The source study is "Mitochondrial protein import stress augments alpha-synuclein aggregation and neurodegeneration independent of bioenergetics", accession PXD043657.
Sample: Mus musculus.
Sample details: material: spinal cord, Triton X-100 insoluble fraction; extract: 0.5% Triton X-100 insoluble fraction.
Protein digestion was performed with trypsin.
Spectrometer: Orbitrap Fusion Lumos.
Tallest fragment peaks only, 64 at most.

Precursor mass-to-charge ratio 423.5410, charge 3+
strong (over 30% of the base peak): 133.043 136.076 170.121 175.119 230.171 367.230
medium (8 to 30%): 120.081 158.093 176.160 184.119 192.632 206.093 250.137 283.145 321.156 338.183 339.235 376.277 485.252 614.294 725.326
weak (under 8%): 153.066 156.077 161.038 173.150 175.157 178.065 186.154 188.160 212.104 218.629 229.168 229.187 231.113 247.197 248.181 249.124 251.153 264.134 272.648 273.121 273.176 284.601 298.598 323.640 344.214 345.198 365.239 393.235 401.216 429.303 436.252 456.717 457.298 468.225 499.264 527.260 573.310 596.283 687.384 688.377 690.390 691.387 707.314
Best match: (tmt)-HC(cam)QEFYR (confidence 99%)
Chemical formula: C53[13C]4H82N15[15N]O15S | Mass error: +3.2 ppm | Explained intensity: 60% | Backbone bonds with an ion: 6 of 6 | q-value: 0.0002 | Protein match: Caspase recruitment domain-containing protein 19 (Card19, Q9D1I2) | Position in protein: 76-82 | Residues whose order the peaks leave open: none
Ion assignments: y1 175.12, y2 338.18, y3 485.25, y4 614.29, b1 367.23, b1^2+ 184.12, b2 527.26, b2^2+ 264.13, y1-17 158.09, y2-17 321.16, y3-17 468.23, y4-18 596.28, y5-17 725.33, a1 339.24, a2 499.26, F immonium 120.08, C(cam) immonium 133.04, Y immonium 136.08, intact tag 230.17